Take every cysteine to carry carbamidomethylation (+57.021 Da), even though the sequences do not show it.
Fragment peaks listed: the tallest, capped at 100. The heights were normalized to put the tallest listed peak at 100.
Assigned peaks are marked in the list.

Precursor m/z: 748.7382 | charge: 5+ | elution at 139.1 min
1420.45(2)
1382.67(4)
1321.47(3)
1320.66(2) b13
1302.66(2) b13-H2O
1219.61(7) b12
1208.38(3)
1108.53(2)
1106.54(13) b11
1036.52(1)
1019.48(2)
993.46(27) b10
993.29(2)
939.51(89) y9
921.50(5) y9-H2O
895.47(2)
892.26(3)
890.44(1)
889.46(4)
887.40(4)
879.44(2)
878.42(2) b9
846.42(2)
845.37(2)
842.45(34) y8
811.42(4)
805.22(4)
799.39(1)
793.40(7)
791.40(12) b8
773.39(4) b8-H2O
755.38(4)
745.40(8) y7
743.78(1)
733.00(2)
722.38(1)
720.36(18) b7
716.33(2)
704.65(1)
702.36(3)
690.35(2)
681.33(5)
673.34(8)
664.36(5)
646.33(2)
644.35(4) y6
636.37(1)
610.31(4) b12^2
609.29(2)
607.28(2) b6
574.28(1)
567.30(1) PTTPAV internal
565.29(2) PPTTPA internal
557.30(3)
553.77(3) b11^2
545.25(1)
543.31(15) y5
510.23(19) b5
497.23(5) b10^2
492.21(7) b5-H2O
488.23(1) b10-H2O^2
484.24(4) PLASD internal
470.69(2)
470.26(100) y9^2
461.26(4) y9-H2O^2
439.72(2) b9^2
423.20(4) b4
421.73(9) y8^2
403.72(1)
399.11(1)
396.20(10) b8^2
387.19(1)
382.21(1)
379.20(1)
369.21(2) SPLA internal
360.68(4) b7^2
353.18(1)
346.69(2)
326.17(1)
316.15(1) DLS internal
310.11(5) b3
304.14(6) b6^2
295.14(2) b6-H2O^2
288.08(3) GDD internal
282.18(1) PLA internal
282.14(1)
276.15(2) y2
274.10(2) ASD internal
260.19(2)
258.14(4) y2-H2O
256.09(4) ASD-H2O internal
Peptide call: GHDLSPLASDILTNTSGSM[Oxidation]DEGDDY[Phospho]LPPTTPAVEK
P(correct): 35%
Could also be: GHDLSPLASDILTNTS[Phospho]GSM[Oxidation]DEGDDYLPPTTPAVEK, 25%; GHDLSPLASDILTNTSGS[Phospho]M[Oxidation]DEGDDYLPPTTPAVEK, 20%; GHDLSPLASDILTNT[Phospho]SGSM[Oxidation]DEGDDYLPPTTPAVEK, 15%
Observed mass: 3738.655 Da

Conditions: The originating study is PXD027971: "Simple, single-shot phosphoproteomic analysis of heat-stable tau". The study's record names Macaca mulatta and Rattus norvegicus. Proteolytic enzyme: trypsin. Recorded on Q Exactive.